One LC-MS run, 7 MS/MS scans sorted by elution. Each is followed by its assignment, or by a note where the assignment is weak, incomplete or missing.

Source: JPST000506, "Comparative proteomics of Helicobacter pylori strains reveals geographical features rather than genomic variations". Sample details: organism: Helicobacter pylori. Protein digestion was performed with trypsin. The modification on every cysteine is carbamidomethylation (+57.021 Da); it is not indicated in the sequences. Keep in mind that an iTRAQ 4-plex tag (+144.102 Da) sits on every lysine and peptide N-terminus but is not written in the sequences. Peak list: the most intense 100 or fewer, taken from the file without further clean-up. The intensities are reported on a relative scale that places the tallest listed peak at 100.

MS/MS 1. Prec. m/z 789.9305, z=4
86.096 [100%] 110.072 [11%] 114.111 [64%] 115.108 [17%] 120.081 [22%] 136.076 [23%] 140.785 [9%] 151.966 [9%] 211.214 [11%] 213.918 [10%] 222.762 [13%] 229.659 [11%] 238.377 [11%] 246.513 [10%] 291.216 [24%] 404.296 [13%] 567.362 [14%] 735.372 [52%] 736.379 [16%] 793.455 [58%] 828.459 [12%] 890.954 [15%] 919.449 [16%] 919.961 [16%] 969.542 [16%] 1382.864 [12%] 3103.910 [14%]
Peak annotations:
m/z 86.096: imm(L/I)
m/z 114.111: reporter ion
m/z 793.455: y5
m/z 735.372: b11++
m/z 291.216: y1
m/z 136.076: imm(Y)
m/z 120.081: imm(F)
m/z 115.108: reporter ion
m/z 919.449: b15++
m/z 890.954: b14++
m/z 567.362: y3
m/z 404.296: y2
m/z 110.072: imm(H)
Suggested sequence: RDFVDHIDLVDPVDGVVLVDPEYLK via the M+1 peak
Estimated confidence: good, 90%
Alternatives: none found
PTMs: only the fixed ones | Calculated mass: 3154.6794 Da | Intensity explained: 72%

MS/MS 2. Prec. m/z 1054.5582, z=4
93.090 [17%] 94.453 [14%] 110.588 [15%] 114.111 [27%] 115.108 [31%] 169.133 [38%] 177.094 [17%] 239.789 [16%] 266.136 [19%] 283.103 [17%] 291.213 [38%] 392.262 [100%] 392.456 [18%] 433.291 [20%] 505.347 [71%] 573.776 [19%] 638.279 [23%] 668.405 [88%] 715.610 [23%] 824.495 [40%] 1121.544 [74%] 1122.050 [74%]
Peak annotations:
m/z 392.262: y2
m/z 668.405: y4
m/z 505.347: y3
m/z 824.495: y6
m/z 291.213: y1
m/z 115.108: reporter ion
m/z 114.111: reporter ion
m/z 638.279: internal-PPVDND
Suggested sequence: REDYFGITNLVEHPAQLNPPVDNDTPVTLGVYLTK via the M+1 peak
Estimated confidence: tentative, 40%
Alternatives: REDYFGITNLVEHPAQLNPPVDN[Deamidated]DTPVTLGVYLTK - speculative, 5%; REDYFGITNLVEHPAQLN[Deamidated]PPVDNDTPVTLGVYLTK - speculative, 5%; REDYFGITN[Deamidated]LVEHPAQLNPPVDNDTPVTLGVYLTK - speculative, 5%
A deamidated peptide is hard to tell from a heavier isotope of the unmodified one.

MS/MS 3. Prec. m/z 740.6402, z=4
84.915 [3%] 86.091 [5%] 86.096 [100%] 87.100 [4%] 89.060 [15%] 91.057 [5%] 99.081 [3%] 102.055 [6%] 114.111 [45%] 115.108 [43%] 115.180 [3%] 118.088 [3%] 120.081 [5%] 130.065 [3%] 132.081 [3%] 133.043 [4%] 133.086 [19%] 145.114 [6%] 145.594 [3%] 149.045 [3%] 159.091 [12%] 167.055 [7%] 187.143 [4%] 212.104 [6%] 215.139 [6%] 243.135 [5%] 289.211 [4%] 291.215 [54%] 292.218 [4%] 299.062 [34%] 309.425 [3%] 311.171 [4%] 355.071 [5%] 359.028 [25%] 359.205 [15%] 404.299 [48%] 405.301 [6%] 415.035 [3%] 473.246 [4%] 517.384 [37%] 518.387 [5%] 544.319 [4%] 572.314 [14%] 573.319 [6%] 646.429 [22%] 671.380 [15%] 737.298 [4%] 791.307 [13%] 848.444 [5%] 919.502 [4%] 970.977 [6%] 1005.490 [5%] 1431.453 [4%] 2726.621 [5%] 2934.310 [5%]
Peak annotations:
m/z 86.096: imm(L/I)
m/z 291.215: y1
m/z 404.299: y2
m/z 114.111: reporter ion
m/z 115.108: reporter ion
m/z 517.384: y3
m/z 646.429: y4
m/z 359.205: b2
m/z 671.380: b5
m/z 572.314: b4
m/z 159.091: imm(W)
m/z 573.319: b4 iso1
m/z 405.301: y2 iso1
m/z 215.139: internal-TL
m/z 102.055: imm(E)
m/z 243.135: internal-LE
m/z 848.444: b13++
m/z 518.387: y3 iso1
m/z 87.100: imm(L/I) iso1
m/z 292.218: y1 iso1
m/z 544.319: a4
m/z 473.246: b3
m/z 133.043: imm(C(cam))
m/z 187.143: internal-TL-CO
Suggested sequence: VN[Deamidated]NVVWDLDRPLEEDCTLELLK
Estimated confidence: good, 85%
Alternatives: none found
PTMs: deamidation on N2 | Calculated mass: 2958.5252 Da | Intensity explained: 68%

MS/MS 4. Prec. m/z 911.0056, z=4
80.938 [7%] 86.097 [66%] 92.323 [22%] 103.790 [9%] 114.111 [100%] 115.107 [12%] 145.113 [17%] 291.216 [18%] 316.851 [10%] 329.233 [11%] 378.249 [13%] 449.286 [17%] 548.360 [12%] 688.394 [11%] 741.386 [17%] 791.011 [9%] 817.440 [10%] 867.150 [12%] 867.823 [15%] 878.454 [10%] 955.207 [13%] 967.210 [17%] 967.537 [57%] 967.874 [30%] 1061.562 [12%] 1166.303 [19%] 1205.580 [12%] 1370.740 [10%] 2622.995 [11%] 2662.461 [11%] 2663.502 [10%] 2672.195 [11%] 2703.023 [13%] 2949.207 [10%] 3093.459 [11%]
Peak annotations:
m/z 114.111: reporter ion
m/z 86.097: imm(L/I)
m/z 967.537: y27+++ iso1
m/z 967.874: y27+++ iso2
m/z 291.216: y1
m/z 741.386: b6
m/z 449.286: y3
m/z 967.210: y27+++
m/z 378.249: y2
m/z 115.107: reporter ion
m/z 867.150: b24+++
m/z 548.360: y4
m/z 329.233: b2
m/z 878.454: y8
Suggested sequence: LAPAEDVRGALALVERNEAPLGIVYGSDAVASK via the M+1 peak
Estimated confidence: fair, 75%
Alternatives: LAPAEDVRGALALVERN[Deamidated]EAPLGIVYGSDAVASK - speculative, 10%
A deamidated peptide is hard to tell from a heavier isotope of the unmodified one.

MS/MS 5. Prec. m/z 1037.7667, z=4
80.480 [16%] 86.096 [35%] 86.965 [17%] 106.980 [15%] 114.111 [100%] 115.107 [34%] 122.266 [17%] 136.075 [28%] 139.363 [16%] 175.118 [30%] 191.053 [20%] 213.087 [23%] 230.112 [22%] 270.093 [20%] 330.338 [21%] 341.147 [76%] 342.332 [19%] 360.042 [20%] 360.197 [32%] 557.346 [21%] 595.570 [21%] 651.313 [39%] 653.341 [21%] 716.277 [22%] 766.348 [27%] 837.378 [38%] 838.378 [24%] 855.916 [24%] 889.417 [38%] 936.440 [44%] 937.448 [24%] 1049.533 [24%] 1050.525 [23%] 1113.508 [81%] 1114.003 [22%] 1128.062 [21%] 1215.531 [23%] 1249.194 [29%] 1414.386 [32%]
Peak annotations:
m/z 114.111: reporter ion
m/z 341.147: internal-PDQ
m/z 936.440: y8
m/z 651.313: y5
m/z 837.378: y7
m/z 86.096: imm(L/I)
m/z 115.107: reporter ion
m/z 360.197: y3
m/z 175.118: y1
m/z 136.075: imm(Y)
m/z 766.348: y6
m/z 838.378: y7 iso1
m/z 855.916: b15++
m/z 1049.533: y9
m/z 937.448: y8 iso1
m/z 230.112: internal-GAT
m/z 557.346: b4
Suggested sequence: IVAEAACAEGETIHNM[Oxidation]PGGATPDQVYAALLVADQYGQR via the M+1 peak
Estimated confidence: tentative, 45%
Alternatives: IVAEAACAEGETIHNMP[Oxidation]GGATPDQVYAALLVADQYGQR via the M+1 peak - speculative, 10%
Same sequence; the site is what is uncertain.

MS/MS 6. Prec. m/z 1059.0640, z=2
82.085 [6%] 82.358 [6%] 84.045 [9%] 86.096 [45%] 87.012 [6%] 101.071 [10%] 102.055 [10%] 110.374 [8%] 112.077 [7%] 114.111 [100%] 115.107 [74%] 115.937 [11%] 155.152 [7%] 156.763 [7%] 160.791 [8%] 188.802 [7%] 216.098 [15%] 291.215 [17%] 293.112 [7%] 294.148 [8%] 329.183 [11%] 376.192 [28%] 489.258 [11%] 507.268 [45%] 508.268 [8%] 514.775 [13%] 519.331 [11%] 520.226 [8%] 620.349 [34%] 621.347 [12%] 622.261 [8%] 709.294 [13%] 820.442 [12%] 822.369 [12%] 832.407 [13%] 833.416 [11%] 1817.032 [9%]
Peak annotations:
m/z 114.111: reporter ion
m/z 115.107: reporter ion
m/z 507.268: b3
m/z 86.096: imm(L/I)
m/z 620.349: b4
m/z 291.215: y1
m/z 216.098: internal-SQ
m/z 820.442: b6
m/z 621.347: b4 iso1
m/z 489.258: b3-H2O
m/z 329.183: internal-SQL
m/z 519.331: y3
m/z 102.055: imm(E)
m/z 101.071: imm(Q)
m/z 84.045: imm(E-H2O)
m/z 508.268: b3 iso1
m/z 293.112: internal-YE
Suggested sequence: FSQLAEAYEVLSDEVK via the M+1 peak
Estimated confidence: fair, 75%
Alternatives: none found

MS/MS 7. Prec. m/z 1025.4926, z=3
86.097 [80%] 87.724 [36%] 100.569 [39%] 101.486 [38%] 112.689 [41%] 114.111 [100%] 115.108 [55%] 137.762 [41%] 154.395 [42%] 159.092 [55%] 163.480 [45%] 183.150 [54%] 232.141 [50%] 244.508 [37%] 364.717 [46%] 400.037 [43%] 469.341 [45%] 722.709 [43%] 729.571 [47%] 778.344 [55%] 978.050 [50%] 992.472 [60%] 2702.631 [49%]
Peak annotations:
m/z 114.111: reporter ion
m/z 86.097: imm(L/I)
m/z 992.472: b7
m/z 159.092: imm(W)
m/z 115.108: reporter ion
m/z 778.344: y8
m/z 232.141: y2
Suggested sequence: TPEYDELFSGDPIWATESIGGM[Oxidation]GLDGR via the M+1 peak
Estimated confidence: tentative, 60%
Alternatives: none found